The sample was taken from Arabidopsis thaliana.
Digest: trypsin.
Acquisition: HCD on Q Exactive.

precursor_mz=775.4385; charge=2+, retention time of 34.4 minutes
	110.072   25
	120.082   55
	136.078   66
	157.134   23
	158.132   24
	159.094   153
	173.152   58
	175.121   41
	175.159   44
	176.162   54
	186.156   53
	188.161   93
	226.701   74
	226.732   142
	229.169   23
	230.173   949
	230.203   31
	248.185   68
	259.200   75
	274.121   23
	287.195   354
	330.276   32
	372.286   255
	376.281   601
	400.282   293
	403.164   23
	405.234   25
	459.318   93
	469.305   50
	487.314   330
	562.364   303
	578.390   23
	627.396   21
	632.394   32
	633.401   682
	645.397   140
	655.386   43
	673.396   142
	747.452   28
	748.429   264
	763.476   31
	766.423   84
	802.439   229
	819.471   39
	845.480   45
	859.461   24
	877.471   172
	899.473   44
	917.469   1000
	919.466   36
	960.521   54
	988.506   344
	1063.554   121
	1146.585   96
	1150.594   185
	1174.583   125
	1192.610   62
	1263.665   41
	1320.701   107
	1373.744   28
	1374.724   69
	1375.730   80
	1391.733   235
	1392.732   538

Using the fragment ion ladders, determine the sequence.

The precursor, m/z 775.4385 with charge state 2+, has neutral mass 1548.862 Da.

The y series goes from the C-terminus, and its starting value is water plus a proton (19.018):
y1 376.281: +357.263 = K(+229.16)
y2 562.364: +186.083 = W
y3 633.401: +71.037 = A
y4 748.429: +115.028 = D
y5 877.471: +129.042 = E
y6 1063.554: +186.083 = W
y7 1150.594: +87.040 = S
y8 1263.665: +113.071 = L/I
Delta (MH+ - last y): 286.20 = G with the terminal +229.16

Here is the b series, read from the N-terminus and starting from a proton (1.007):
b1 287.195: +286.188 = G with the terminal +229.16
b2 400.282: +113.087 = L/I
b3 487.314: +87.032 = S
b4 673.396: +186.082 = W
b5 802.439: +129.043 = E
b6 917.469: +115.030 = D
b7 988.506: +71.037 = A
b8 1174.583: +186.077 = W
Taking water and the last b ion from MH+ leaves 357.28 = K(+229.16)

[TMT6plex]-GLSWEDAWK[TMT6plex], calculated mass 1548.834 Da, is the peptide that was matched. Note that the steps do not separate L from I.

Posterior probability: 99%
Peak identities: 376.281 is y1; 562.364 is y2; 633.401 is y3; 748.429 is y4; 877.471 is y5; 1063.554 is y6; 1150.594 is y7; 1263.665 is y8; 287.195 is b1; 400.282 is b2; 487.314 is b3; 673.396 is b4; 802.439 is b5; 917.469 is b6; 988.506 is b7; 1174.583 is b8; 859.461 is y5-H2O; 469.305 is b3-H2O; 655.386 is b4-H2O; 259.200 is a1; 372.286 is a2; 459.318 is a3; 645.397 is a4; 960.521 is a7; 1146.585 is a8; 766.423 is p-H2O++; 274.121 is int. SW; 403.164 is int. SWE; 159.094 is Imm-W; 230.173 is tag ion